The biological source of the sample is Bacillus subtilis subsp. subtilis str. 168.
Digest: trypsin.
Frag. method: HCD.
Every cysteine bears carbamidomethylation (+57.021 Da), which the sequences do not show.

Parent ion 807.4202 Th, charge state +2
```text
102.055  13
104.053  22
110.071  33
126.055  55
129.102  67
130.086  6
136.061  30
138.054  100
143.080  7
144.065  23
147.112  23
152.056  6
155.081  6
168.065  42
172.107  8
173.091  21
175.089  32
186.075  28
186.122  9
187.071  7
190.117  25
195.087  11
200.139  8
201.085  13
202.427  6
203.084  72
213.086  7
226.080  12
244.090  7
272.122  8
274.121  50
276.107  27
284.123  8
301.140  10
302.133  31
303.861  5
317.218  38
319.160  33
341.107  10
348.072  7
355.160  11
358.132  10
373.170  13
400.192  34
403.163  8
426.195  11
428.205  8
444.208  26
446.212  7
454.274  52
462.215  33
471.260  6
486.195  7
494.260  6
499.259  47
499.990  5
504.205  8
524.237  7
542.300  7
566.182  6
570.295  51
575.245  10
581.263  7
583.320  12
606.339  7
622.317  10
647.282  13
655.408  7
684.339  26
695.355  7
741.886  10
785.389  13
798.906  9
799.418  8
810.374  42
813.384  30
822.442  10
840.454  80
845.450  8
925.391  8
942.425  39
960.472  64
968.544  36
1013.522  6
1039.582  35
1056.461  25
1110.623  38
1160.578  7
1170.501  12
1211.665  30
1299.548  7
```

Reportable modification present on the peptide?
No, there is none to report.

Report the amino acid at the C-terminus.
The residue is lysine (K).

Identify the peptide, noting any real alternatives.
MAAETAAKGSIEHGLK, 99%

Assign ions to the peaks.
y1 at 147.112, y3 at 317.218, y4 at 454.274, y5 at 583.320, y8 at 840.454, y9 at 968.544, y10 at 1039.582, y11 at 1110.623, y12 at 1211.665, y12²⁺ at 606.339, y15²⁺ at 741.886, b2 at 203.084, b3 at 274.121, b4 at 403.163, b5 at 504.205, b6 at 575.245, y1-H2O at 129.102, y1-NH3 at 130.086, y8-H2O at 822.442, b5-H2O at 486.195, b9-H2O at 813.384, a2 at 175.089, prec-NH3²⁺ at 798.906, internal AAE at 272.122, internal AET-H2O at 284.123, internal AET at 302.133, internal AAET at 373.170, imm. E at 102.055, imm. M at 104.053, imm. H at 110.071

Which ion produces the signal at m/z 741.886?
Ion: y15²⁺. m/z: 741.886. Corresponds to the last 15 residues (AAETAAKGSIEHGLK), charge 2+.